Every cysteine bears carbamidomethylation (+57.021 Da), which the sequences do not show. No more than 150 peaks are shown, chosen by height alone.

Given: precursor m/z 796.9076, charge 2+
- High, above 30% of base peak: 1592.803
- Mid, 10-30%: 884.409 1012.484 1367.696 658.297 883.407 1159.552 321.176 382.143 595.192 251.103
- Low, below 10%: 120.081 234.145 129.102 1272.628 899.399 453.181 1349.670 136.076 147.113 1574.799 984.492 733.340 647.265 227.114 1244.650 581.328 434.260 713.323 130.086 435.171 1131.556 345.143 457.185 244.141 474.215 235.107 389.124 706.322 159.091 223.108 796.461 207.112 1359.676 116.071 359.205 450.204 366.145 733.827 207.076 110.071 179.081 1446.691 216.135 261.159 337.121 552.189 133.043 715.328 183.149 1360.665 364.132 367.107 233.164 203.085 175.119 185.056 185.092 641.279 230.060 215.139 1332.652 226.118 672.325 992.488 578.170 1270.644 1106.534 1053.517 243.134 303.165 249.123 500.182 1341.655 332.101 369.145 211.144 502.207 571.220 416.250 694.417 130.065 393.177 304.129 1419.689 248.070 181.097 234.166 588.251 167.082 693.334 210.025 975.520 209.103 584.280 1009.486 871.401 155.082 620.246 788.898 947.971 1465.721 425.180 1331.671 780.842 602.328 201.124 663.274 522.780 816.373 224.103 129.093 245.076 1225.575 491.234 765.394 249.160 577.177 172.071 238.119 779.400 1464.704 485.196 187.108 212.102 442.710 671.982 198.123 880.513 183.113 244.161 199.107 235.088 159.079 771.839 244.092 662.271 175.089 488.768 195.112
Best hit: SRPNEEWIFLSSK (0.99)
Mods: none
Explained intensity: 50%
Bond coverage: 9 of 12
Protein: GDP-L-fucose synthase (NEMVEDRAFT_v1g124032, A7SMS4)
Position in protein: 42-54
Order taken from the database: S1-R2, P3-E5
Peak labels: 147.113 y(1) | 234.145 y(2) | 321.176 y(3) | 434.260 y(4) | 581.328 y(5) | 694.417 y(6) | 1349.670 y(11) | 244.141 b(2) | 584.280 b(5) | 713.323 b(6) | 899.399 b(7) | 450.204 b(7) 2+ | 1012.484 b(8) | 1159.552 b(9) | 1272.628 b(10) | 1359.676 b(11) | 1446.691 b(12) | 129.102 y(1)-H2O | 130.086 y(1)-NH3 | 216.135 y(2)-H2O | 303.165 y(3)-H2O | 416.250 y(4)-H2O | 1331.671 y(11)-H2O | 1332.652 y(11)-NH3 | 227.114 b(2)-NH3 | 1341.655 b(11)-H2O | 871.401 a(7) | 984.492 a(8) | 1131.556 a(9) | 1592.803 precursor | 120.081 imm F | 159.091 imm W

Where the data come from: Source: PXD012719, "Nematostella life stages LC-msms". Origin (species): Nematostella vectensis. Protein digestion was performed with trypsin. The experiment used Q Exactive as its mass spectrometer. These are deconvoluted peaks, so an ion of higher charge, the precursor included, can appear at its 1+ m/z.